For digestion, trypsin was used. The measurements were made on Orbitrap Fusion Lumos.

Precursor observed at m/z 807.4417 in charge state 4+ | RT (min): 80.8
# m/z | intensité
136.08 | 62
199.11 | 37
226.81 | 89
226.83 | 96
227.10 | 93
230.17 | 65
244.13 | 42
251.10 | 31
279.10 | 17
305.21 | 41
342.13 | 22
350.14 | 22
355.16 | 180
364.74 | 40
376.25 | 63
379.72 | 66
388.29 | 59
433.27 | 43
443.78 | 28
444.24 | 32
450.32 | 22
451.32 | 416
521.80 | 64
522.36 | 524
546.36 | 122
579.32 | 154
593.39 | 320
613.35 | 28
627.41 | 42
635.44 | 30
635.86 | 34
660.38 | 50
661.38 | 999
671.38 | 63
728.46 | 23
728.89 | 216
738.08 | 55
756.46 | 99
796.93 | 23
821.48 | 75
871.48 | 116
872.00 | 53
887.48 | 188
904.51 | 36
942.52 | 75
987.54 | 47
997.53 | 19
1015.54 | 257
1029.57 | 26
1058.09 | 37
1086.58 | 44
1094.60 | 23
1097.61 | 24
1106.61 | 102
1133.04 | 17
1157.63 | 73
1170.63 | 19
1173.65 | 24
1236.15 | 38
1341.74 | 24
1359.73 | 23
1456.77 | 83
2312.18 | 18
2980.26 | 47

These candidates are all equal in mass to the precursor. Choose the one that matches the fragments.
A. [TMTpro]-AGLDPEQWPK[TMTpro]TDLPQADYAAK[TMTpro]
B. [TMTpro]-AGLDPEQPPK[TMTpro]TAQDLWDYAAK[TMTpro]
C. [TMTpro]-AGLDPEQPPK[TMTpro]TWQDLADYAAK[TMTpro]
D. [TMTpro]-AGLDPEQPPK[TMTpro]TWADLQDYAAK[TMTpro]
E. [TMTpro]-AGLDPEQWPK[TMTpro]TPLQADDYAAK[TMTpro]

[TMTpro]-AGLDPEQPPK[TMTpro]TWQDLADYAAK[TMTpro], listed as C. Matched b and y ions stand at 16 for A, 18 for B, 20 for C, 18 for D and 15 for E.

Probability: 99%
Peaks accounted for:
| m/z | ion |
|---|---|
| 661.38 | b4+ |
| 522.36 | y2+ |
| 451.32 | y1+ |
| 593.39 | y3+ |
| 1015.54 | b7+ |
| 887.48 | b6+ |
| 355.16 | int(PEQ) |
| 546.36 | b3+ |
| 871.48 | y5+ |
| 1106.61 | y14++ |
| 756.46 | y4+ |
| 227.10 | int(PE) |
| 942.52 | y6+ |
| 821.48 | b10++ |
| 376.25 | b1+ |
| 136.08 | Y immonium |
| 738.08 | y14+++ |
| 872.00 | b11++ |
| 987.54 | a7+ |
| 1086.58 | b14++ |
| 433.27 | b2+ |
| 627.41 | int(PPK[TMTpro]) |
| 305.21 | intact tag |
| 1236.15 | b17++ |
| 1058.09 | y13++ |
| 199.11 | int(PE-CO) |
| 251.10 | int(DY-CO) |
| 1097.61 | y14-H2O++ |
| 728.46 | int(PPK[TMTpro]T) |
| 342.13 | int(DPE) |
| 350.14 | int(ADY) |
| 1170.63 | y8+ |
| 997.53 | b7-H2O+ |
| 279.10 | int(DY) |